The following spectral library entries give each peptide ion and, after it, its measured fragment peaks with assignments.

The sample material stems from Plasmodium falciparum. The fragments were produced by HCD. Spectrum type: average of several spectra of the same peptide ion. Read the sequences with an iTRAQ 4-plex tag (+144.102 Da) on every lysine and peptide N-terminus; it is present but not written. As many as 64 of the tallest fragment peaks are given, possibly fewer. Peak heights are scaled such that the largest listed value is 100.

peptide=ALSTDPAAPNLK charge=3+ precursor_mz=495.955
110.072 21
136.076 13
141.103 6
145.108 16 tag ion
145.114 4
157.134 4
167.082 4
169.098 8
173.129 8
175.119 4
185.129 4
201.124 13
212.104 14
216.147 7 b1
228.183 8
229.119 8
236.637 9
241.151 7
245.150 9
259.154 11
272.161 4
289.212 3
291.216 72 y1
299.689 10 y4-NH3++
300.666 20
301.200 7
308.202 30 y4++
329.232 9 b2
335.209 6 y5-NH3++
336.185 9
348.239 13
358.222 16
365.200 11
388.234 10
388.269 4 a3
398.254 4 b3-H2O
403.256 4
404.301 29 y2
405.260 42
416.264 6 b3
433.290 22
461.323 11
472.266 25
476.298 58
489.293 17
499.302 6 b4-H2O
501.317 9 y3-NH3
517.310 4 b4
518.344 28 y3
529.312 3
588.317 7
589.383 18
600.325 57
614.329 6 b5-H2O
615.397 45 y4
630.336 4
632.340 100 b5
654.336 6
669.411 4 y5-NH3
671.363 45
686.436 5 y5
704.410 34
800.429 9 b7
899.475 28
Confidence: very strong, 99%

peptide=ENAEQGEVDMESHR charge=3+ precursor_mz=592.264
130.050 5
175.118 15 y1
387.181 13
388.192 11 b2
399.209 36 y3
492.712 8 y8-H2O++
528.251 51 y4
586.261 17 prec-H2O+++
588.274 85 b4
605.300 10
659.291 54 y5
716.333 28 b5
773.352 40 b6
774.317 100 y6
873.388 46 y7
902.395 51 b7
Confidence: very strong, 99%

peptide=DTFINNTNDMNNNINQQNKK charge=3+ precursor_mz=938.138
110.072 62
127.087 12
136.076 23
145.108 39 tag ion
145.114 9
156.077 7
158.056 11
163.118 6
172.072 7
175.054 12
175.119 19
184.072 19
188.151 10
195.041 7
198.088 7
200.139 8
201.098 7
202.083 10
212.067 25
216.098 10
226.083 10
228.135 12
228.182 28
229.093 41
230.077 12
235.119 8
243.109 10
244.093 9
252.110 7
260.136 25 b1
291.215 100 y1
301.200 8
309.083 11
316.211 7
318.087 9
326.110 9
343.137 9 int. NNN
361.185 25 b2
387.248 8
389.125 7
402.249 8
404.300 7
405.258 17
420.258 8
436.232 11
462.248 7
464.228 25
480.259 28 a3
490.243 11 b3-H2O
508.254 54 b3
515.306 9 int. QNK
524.313 6 y6++
563.413 19 y2
567.330 6
593.343 9 a4
621.338 27 b4
677.457 18 y3
735.383 17 b5
788.490 9 y4-NH3
805.514 6 y4
849.424 8 b6
916.549 8 y5-NH3
1042.551 7
1047.618 15 y6
Confidence: very strong, 99%